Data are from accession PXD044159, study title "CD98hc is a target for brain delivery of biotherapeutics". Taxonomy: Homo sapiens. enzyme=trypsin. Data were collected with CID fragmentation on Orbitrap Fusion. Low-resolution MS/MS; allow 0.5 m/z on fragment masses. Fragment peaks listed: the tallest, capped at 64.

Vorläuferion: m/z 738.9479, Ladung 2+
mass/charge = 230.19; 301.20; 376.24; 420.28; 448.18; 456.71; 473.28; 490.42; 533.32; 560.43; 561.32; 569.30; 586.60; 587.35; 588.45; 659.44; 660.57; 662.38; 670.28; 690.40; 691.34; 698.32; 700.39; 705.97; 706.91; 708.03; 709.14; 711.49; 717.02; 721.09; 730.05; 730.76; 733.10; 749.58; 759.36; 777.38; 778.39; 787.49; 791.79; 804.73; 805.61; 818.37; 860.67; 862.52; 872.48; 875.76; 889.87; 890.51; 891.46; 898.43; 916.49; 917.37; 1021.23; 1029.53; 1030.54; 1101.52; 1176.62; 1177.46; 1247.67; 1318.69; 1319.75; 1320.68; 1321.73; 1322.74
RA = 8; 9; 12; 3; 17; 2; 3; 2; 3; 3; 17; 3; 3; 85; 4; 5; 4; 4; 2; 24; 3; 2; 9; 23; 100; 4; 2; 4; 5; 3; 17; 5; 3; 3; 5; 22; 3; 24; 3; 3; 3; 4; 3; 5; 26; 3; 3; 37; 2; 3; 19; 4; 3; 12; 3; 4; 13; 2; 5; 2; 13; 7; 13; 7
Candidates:
1. [TMT6plex]-AFIESLPNK[TMT6plex], 99%
Mods: a TMT 6/10/11-plex tag on the N-terminus and a TMT 6/10/11-plex tag on K9; Chemical formula: C63[13C]8H115N13[15N]2O18; Calculated mass: 1475.8754 Da; Precursor error: +4.0 ppm; Explained intensity: 61%; Backbone bonds with an ion: 8 of 8; Protein: ATP-dependent translocase ABCB1 (ABCB1, P08183); Residues: 1156-1164; Protein's organism: Homo sapiens; Precursor neutral mass: 1475.881 Da; Specificity: one end was not made by the enzyme; Residues whose order the peaks leave open: none
Peak assignments:
mz,ion
301.20,b_1
376.24,y_1
420.28,a_2
448.18,b_2
473.28,y_2-NH3
490.42,y_2
533.32,a_3
561.32,b_3
569.30,y_3-H2O
587.35,y_3
588.45,y_3 isotope
662.38,a_4
690.40,b_4
691.34,b_4 isotope
700.39,y_4
730.05,precursor-H2O 2+
759.36,b_5-H2O
777.38,b_5
778.39,b_5 isotope
787.49,y_5
862.52,a_6
872.48,b_6-H2O
890.51,b_6
891.46,b_6 isotope
898.43,y_6-H2O
916.49,y_6
917.37,y_6 isotope
1029.53,y_7
1030.54,y_7 isotope
1101.52,b_8
1176.62,y_8
1177.46,y_8 isotope